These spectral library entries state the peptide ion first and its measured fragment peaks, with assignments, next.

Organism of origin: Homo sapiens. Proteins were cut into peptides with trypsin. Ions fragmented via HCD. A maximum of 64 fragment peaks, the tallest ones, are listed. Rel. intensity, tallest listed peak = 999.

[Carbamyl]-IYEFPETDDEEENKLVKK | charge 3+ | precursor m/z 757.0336
'120.081','117' [immonium F]
'129.102','999' [a1]
'136.075','906' [immonium Y]
'147.113','157' [y1]
'157.097','311' [b1]
'175.119','101'
'177.102','80'
'183.149','98'
'199.107','211' [PE-CO internal]
'217.134','79'
'227.102','199' [PE internal]
'235.075','130'
'244.165','149'
'249.123','94'
'249.159','153'
'265.118','174' [YE-CO internal]
'275.139','96'
'275.207','307' [y2]
'277.154','164'
'283.111','193'
'293.113','602' [YE internal]
'301.186','276'
'311.106','172'
'320.160','418' [b2]
'328.149','121' [PET internal]
'368.128','149'
'374.275','151' [y3]
'406.196','88'
'449.202','151' [b3]
'467.193','88'
'486.215','78'
'487.357','84' [y4]
'537.670','78'
'552.605','83'
'684.346','77'
'724.363','187' [y12++]
'729.497','89' [y6]
'810.384','81'
'819.397','93'
'828.401','96' [y14-H2O++]
'828.903','205' [y14-NH3++]
'837.414','900' [y14++]
'901.464','98'
'911.448','233'
'932.450','135'
'933.450','146'
'957.452','133'
'987.572','83' [y8]
'1028.483','90'
'1101.577','134'
'1185.649','79'
'1187.449','104'
'1231.631','125'
'1260.562','81'
'1271.677','108'
'1278.585','100'
'1300.536','83'
'1346.651','133'
'1399.598','126'
'1447.701','115'
'1448.704','143'
'1576.743','93' [y13]
'1673.779','100'
'1783.818','77'
Conf.: very high, 99%

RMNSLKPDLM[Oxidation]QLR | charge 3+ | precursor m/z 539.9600
'110.072','307'
'112.088','44' [immonium R-NH3]
'120.081','162'
'129.103','999'
'129.112','45' [a1]
'130.087','135'
'136.076','175'
'147.113','163'
'157.134','140'
'173.129','155'
'175.119','172' [y1]
'185.129','36'
'190.053','30'
'197.129','28'
'199.181','128'
'201.124','184'
'209.139','44'
'213.087','135'
'213.993','31'
'228.135','37'
'237.136','36'
'242.212','33'
'246.181','28'
'247.112','559'
'273.030','45'
'274.015','41'
'284.011','275'
'299.062','58'
'300.064','104'
'301.059','132'
'315.040','62'
'332.172','61'
'347.979','29'
'361.182','30'
'413.231','33'
'416.261','40' [y3]
'417.032','40'
'418.037','52'
'421.267','34'
'454.975','166'
'455.969','35'
'457.295','30'
'464.964','39'
'465.958','33'
'472.204','35' [b4-NH3]
'489.225','180' [b4]
'496.200','32'
'496.996','53'
'506.108','33'
'563.294','47' [y4]
'574.313','216' [a5]
'602.311','277' [b5]
'612.384','110' [y5-CH4SO]
'661.351','34'
'676.380','96' [y5]
'725.392','50'
'727.412','62' [y6-CH4SO]
'730.406','293' [b6]
'791.405','35' [y6]
'792.440','34'
'824.466','264' [y7-CH4SO]
'838.466','58'
'877.438','41'
'888.461','250' [y7]
Conf.: very high, 99%

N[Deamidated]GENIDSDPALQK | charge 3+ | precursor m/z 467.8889
'127.051','26'
'129.103','131' [y1-H2O]
'130.087','73' [y1-NH3]
'141.103','67' [PA-CO internal]
'147.113','81' [y1]
'157.061','70'
'169.098','139' [PA internal]
'173.057','72' [b2]
'175.072','26' [DS-CO internal]
'185.056','121' [DS-H2O internal]
'200.140','29' [NI-CO internal]
'203.067','116' [DS internal]
'228.136','32' [NI internal]
'229.119','27' [ID internal]
'239.090','26'
'240.136','31'
'242.151','36' [LQ internal]
'242.607','27'
'244.093','78' [EN internal]
'250.988','74'
'251.121','38'
'253.143','34'
'257.161','96' [y2-H2O]
'258.145','156' [y2-NH3]
'275.172','106' [y2]
'278.678','570' [y5++]
'282.182','141' [PAL internal]
'284.088','36' [b3-H2O]
'299.208','31'
'300.083','73'
'301.114','34' [GEN internal]
'302.098','152' [b3]
'353.109','24'
'364.942','191'
'371.121','81'
'381.106','44'
'384.999','41'
'388.150','27' [a4]
'388.257','206' [y3]
'398.132','73' [b4-H2O]
'399.117','156' [b4-NH3]
'404.471','29'
'410.241','95' [PALQ internal]
'416.144','317' [b4]
'422.929','158'
'424.923','26'
'448.182','32'
'454.985','78'
'459.295','263' [y4]
'466.193','41'
'484.205','40'
'494.193','77'
'501.231','77' [a5]
'512.198','190' [b5-NH3]
'529.227','210' [b5]
'531.242','28'
'539.324','28' [y5-NH3]
'556.347','999' [y5]
'644.255','26' [b6]
'671.382','62' [y6]
'713.290','26'
'758.406','163' [y7]
'846.306','30' [b8]
'873.428','100' [y8]
Conf.: very high, 99%